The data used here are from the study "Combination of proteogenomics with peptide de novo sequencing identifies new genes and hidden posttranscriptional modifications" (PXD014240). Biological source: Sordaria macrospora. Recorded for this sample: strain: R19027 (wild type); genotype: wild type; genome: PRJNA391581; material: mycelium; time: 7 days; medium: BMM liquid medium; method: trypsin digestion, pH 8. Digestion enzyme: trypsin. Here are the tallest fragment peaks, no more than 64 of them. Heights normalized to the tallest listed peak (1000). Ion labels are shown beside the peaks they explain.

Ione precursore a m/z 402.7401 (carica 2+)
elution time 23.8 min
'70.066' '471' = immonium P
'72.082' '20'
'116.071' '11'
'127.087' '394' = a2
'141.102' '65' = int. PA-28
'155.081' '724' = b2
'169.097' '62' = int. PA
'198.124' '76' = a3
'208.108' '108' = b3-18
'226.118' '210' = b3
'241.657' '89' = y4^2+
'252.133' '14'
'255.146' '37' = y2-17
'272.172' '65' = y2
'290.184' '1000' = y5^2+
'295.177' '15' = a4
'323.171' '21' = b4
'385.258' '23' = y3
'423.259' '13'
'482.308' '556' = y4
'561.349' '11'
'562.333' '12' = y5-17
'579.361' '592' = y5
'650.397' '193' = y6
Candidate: GPAPPLPR
Assignment confidence: confident
Modifications: none
Elemental formula: C37H61N11O9
Bond coverage: 5 of 7
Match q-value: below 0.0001
Taxon: Sordaria macrospora
Order not fixed by the main ion series: G1-P2, P7-R8